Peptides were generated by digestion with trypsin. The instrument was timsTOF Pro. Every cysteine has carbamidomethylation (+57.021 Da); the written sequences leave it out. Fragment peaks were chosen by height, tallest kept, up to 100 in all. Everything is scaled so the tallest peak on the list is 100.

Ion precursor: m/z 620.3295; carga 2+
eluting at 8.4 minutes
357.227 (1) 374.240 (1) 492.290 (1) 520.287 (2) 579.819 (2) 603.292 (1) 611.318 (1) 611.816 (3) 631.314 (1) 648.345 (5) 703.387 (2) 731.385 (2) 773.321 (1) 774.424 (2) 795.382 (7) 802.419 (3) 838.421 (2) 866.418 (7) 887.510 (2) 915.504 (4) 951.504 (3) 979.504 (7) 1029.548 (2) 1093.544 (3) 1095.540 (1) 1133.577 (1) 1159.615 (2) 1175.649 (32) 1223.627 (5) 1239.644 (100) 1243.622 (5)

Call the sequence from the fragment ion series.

Precursor m/z 620.3295, charge 2+, neutral mass 1238.644 Da.

Reading from the N-terminal end, the b series starts at a proton (1.007):
b? 357.227: +356.220 = residues left unassigned
b? 520.287: +163.060 = Y
b? 648.345: +128.058 = Q
b? 795.382: +147.037 = M(+15.99)
b? 866.418: +71.036 = A
b? 979.504: +113.086 = L/I
b? 1093.544: +114.040 = N
MH+ - H2O - last b ion: 128.10 = K

These steps get as far as [356.220]YQM[Oxidation]ALNK, leaving the gaps open. Any L could be I.

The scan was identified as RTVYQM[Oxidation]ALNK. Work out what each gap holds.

The gap of 356.220 is RTV, calculated 356.217.
Peptide mass: 1238.644 Da (calculated).

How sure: 99%
Peaks accounted for: b3 (357.23), y3 (374.24), a4 (492.29), b4 (520.29), precursor-H2O++ (611.32), precursor-NH3++ (611.82), b5-NH3 (631.31), b5 (648.35), b6-CH4SO (731.39), b6 (795.38), b7-CH4SO (802.42), a7 (838.42), b7 (866.42), b8-CH4SO (915.50), a8 (951.50), b8 (979.50), b9-CH4SO (1029.55), b9 (1093.54), precursor (1239.64)